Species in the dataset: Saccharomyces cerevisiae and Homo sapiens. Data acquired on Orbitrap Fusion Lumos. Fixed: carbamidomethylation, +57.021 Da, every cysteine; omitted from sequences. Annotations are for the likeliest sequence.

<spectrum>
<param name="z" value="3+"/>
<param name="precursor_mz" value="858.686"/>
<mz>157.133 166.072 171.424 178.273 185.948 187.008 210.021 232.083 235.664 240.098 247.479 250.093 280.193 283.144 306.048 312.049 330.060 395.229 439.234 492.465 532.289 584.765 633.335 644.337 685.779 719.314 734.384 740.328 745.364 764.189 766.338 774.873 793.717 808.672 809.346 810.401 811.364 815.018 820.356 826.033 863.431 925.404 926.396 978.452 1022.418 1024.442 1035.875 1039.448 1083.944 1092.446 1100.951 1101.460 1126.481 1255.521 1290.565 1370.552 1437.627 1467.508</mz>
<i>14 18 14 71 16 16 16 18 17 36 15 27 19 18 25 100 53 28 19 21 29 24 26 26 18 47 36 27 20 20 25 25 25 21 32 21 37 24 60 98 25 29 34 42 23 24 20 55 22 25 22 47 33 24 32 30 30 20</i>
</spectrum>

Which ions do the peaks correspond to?
y3	395.23
b3	439.23
y4	532.29
y5	633.34
b12-H3PO4(2+)	685.78
y12-H3PO4(2+)	719.31
y6	734.38
b6	740.33
b7	811.36
precursor-H3PO4(3+)	826.03
y7	863.43
b8	925.40
y16-H3PO4(2+)	926.40
y8	978.45
b9-NH3	1022.42
b9	1039.45
y19-H3PO4(2+)	1100.95
y19-H3PO4(2+) 13C	1101.46
y11-H3PO4	1290.57
y12-H3PO4	1437.63

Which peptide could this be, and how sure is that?
KFYGEDANNFS(ph)DQDETTHTFK
Confidence: almost certain
Also possible: nothing close

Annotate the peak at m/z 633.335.
m/z 633.335 represents y5, namely the last 5 residues (THTFK), charge 1+.

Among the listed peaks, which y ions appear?
y3, y4, y5, y6, y7 and y8.